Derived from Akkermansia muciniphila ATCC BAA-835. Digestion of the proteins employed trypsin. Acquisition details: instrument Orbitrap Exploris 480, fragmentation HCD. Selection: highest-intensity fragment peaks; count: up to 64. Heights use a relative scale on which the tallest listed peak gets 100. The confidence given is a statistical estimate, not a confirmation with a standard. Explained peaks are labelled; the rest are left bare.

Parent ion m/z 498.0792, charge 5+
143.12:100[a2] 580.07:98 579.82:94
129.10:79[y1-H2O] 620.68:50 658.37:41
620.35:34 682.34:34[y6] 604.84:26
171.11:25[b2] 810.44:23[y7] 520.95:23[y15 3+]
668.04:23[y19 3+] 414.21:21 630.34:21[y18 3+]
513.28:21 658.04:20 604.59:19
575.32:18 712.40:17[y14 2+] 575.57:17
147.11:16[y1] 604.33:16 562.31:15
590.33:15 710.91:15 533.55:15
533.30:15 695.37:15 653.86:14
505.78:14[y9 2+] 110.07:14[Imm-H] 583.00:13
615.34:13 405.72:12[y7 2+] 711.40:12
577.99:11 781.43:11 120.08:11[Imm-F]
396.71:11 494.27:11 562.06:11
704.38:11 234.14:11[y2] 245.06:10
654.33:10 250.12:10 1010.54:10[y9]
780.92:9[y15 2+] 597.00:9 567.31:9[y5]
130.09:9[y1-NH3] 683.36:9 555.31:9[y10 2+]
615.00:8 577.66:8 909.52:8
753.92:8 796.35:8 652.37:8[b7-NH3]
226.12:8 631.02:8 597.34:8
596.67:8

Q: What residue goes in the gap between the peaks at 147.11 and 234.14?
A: gap=87.03; residue=serine (S); residue mass=87.03

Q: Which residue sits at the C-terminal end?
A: K, lysine.

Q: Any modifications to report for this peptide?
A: No reportable modification.

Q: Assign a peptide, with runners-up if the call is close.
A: AVADKLAEKHGGSIVTVKDSVFSK
Match probability: 0.99

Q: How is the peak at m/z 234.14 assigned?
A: Ion y2 is the peak at m/z 234.14: the last 2 residues (SK), charge 1+.

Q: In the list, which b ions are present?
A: b2.

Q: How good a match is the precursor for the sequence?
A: Taking 498.0781 as the calculated m/z, the error equals +2.2 ppm.

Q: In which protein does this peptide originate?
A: Peptidase M16 domain protein (Amuc_0576, B2UPD6), residues 973 to 996.